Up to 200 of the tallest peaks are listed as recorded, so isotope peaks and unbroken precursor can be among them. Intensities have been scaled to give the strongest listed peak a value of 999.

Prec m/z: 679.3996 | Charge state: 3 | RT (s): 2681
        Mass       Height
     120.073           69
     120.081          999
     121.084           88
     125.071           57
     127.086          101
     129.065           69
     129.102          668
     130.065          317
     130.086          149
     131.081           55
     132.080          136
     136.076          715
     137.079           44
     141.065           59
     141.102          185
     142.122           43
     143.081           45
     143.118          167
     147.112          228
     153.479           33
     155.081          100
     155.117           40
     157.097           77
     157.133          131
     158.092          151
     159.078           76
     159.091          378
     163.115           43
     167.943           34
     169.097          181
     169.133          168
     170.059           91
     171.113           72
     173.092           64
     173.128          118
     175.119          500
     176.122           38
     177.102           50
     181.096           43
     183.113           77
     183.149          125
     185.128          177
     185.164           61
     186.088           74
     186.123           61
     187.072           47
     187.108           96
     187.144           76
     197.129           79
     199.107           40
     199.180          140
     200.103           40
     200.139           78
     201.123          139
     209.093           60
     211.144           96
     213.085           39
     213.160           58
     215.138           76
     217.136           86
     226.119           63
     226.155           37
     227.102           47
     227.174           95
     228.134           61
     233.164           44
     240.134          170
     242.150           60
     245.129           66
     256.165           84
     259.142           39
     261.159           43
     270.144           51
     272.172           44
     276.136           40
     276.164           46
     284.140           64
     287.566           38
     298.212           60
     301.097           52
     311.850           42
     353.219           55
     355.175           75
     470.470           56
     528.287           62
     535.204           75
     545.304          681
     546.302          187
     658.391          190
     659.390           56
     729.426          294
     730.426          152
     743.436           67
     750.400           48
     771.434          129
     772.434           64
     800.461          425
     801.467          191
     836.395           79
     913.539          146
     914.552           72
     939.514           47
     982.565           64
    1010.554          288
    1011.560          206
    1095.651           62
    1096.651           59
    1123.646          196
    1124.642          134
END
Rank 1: LFRPWAPAALLAALPATTR
ID confidence: 0.99
Monoisotopic mass: 2035.1731 Da
Precursor error: +1.9 ppm
Precursor neutral mass: 2035.177 Da
Residues the ladder does not order: L1-F2, R3-A6, P7-A8, P15-T17
Peak labels: 175.119: y1, 276.164: y2, 545.304: y5, 658.391: y6, 729.426: y7, 800.461: y8, 913.539: y9, 261.159: b2, 771.434: b6, 939.514: b8, 1010.554: b9, 1123.646: b10, 158.092: y1-NH3, 259.142: y2-NH3, 528.287: y5-NH3, 233.164: a2, 743.436: a6, 982.565: a9, 1095.651: a10, 240.134: int(APA), 256.165: int(AAL), 270.144: int(PAT), 298.212: int(ALL), 353.219: int(PAAL), 355.175: int(PWA), 120.081: F immonium, 159.091: W immonium, 121.084: F immonium isotope, 176.122: y1 isotope, 659.390: y6 isotope, 730.426: y7 isotope, 772.434: b6 isotope, 801.467: y8 isotope, 1011.560: b9 isotope, 1096.651: a10 isotope, 1124.642: b10 isotope

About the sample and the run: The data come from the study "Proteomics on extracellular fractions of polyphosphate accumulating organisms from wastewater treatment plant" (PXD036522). Freeze-dried biomass EPS extracted in 0.1 M NaOH at 80 °C, dialysed; bead beating in B-PER/TEAB, acetone precipitation, DTT/IAA, trypsin, Oasis HLB cleanup; label-free DDA shotgun proteomics on EASY nLC 1200 with Q Exactive Plus. Sample conditions: organism: polyphosphate accumulating organism enrichment (Ca. Accumulibacter, Dechloromonas); material: extracellular polymeric substances of enrichment biomass; treatment: 13C-acetate labelling; medium: mineral medium with acetate and yeast extract; setting: anaerobic-aerobic sequencing batch reactor, end of aerobic phase; extract: alkaline EPS extraction (0.1 M NaOH, 80 °C). enzyme=trypsin. Fragmentation was done with HCD.